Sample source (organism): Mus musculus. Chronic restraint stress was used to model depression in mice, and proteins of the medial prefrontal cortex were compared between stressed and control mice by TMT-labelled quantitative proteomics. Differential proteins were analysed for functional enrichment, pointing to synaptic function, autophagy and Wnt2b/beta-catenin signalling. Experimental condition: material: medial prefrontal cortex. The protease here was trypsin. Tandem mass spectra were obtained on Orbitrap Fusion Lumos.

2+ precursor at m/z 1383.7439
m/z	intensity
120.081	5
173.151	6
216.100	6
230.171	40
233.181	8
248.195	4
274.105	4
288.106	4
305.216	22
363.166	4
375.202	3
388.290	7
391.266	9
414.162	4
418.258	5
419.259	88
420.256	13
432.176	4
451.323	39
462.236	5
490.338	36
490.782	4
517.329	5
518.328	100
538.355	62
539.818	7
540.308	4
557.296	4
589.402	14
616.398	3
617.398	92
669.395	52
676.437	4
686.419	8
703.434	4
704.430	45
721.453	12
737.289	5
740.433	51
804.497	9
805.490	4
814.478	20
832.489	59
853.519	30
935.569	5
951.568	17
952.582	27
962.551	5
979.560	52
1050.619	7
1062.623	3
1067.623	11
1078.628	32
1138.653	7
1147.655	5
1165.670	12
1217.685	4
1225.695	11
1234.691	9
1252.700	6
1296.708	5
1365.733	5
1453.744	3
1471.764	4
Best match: (+304.21)-NVVSQFVSSMSASADVLAMSK(+304.21) (99%)
Modifications: a TMTpro tag on the N-terminus and a TMTpro tag on K21; Formula: C107[13C]14H202N26[15N]4O38S2; Calculated mass: 2765.4589 Da; Precursor mass error: +5.2 ppm; Explained intensity: 85%; Backbone bonds with an ion: 18 of 20; Measured neutral mass: 2765.473 Da; Order not shown by the fragments: M10-A12
Assignments:
120.081	5	Imm-F
173.151	6	unknown
216.100	6	int SQ
230.171	40	unknown
233.181	8	unknown
248.195	4	unknown
274.105	4	int SAD
288.106	4	unknown
305.216	22	whole tag
363.166	4	int SQF
375.202	3	int QFV
388.290	7	unknown
391.266	9	a1
414.162	4	unknown
418.258	5	unknown
419.259	88	b1
420.256	13	unknown
432.176	4	unknown
451.323	39	y1
462.236	5	int VSQF
490.338	36	a2
490.782	4	unknown
517.329	5	unknown
518.328	100	b2
538.355	62	y2
539.818	7	unknown
540.308	4	unknown
557.296	4	unknown
589.402	14	a3
616.398	3	unknown
617.398	92	b3
669.395	52	y3
676.437	4	a4
686.419	8	b4-H2O
703.434	4	unknown
704.430	45	b4
721.453	12	unknown
737.289	5	unknown
740.433	51	y4
804.497	9	a5
805.490	4	unknown
814.478	20	b5-H2O
832.489	59	b5
853.519	30	y5
935.569	5	y6-NH3
951.568	17	a6
952.582	27	y6
962.551	5	unknown
979.560	52	b6
1050.619	7	unknown
1062.623	3	unknown
1067.623	11	y7
1078.628	32	b7
1138.653	7	y8
1147.655	5	b8-H2O
1165.670	12	b8
1217.685	4	unknown
1225.695	11	y9
1234.691	9	b9-H2O
1252.700	6	b9
1296.708	5	unknown
1365.733	5	b10-H2O
1453.744	3	b11-NH3
1471.764	4	unknown